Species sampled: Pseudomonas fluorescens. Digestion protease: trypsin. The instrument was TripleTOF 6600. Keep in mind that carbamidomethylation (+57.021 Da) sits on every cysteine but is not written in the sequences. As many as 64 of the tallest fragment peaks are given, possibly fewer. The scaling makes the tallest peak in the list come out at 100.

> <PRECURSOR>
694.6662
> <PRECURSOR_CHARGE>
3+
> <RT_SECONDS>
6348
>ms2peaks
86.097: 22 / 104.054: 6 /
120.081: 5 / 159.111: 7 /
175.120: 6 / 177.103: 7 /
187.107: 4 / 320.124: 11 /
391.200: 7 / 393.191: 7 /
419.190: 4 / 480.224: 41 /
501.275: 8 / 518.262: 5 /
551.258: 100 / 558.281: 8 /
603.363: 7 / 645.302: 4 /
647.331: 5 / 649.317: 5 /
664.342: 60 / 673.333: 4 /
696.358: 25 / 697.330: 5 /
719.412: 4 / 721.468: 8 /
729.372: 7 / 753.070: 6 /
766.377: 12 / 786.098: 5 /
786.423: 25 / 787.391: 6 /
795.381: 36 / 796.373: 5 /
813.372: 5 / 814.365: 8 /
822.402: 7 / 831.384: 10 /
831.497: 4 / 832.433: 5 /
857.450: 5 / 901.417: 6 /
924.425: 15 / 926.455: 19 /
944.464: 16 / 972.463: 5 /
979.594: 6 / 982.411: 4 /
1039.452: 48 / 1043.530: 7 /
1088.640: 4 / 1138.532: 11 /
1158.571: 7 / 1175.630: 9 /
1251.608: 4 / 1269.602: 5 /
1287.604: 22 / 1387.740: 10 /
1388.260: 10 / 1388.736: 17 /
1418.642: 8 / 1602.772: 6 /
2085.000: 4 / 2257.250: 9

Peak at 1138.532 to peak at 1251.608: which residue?
It works out to 113.076, which fits leucine or isoleucine (L/I) (residue mass 113.084).

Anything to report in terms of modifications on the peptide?
Modifications to report: none.

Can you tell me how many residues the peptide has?
Its length is 20 residues.

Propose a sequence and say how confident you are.
SVNTGVDSALVDEMLASMSR (secure, 99%)

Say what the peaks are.
* 175.120 = y1
* 393.191 = y3
* 480.224 = y4
* 551.258 = y5
* 664.342 = y6
* 795.381 = y7
* 924.425 = y8
* 1039.452 = y9
* 1138.532 = y10
* 1251.608 = y11
* 187.107 = b2
* 558.281 = b6
* 831.384 = b9
* 944.464 = b10
* 1043.530 = b11
* 1158.571 = b12
* 1287.604 = b13
* 1418.642 = b14
* 1602.772 = b16
* 813.372 = b9-18
* 814.365 = b9-17
* 926.455 = b10-18
* 1269.602 = b13-18
* 159.111 = a2
* 86.097 = imm L/I
* 104.054 = imm M

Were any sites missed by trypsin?
No site was missed.

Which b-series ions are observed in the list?
b2, b6, b9, b10, b11, b12, b13, b14 and b16.

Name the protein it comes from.
Outer membrane protein assembly factor BamC (DL347_04530, A0A7Z6N0L3), residues 206 to 225.

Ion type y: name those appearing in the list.
y1, y3, y4, y5, y6, y7, y8, y9, y10 and y11.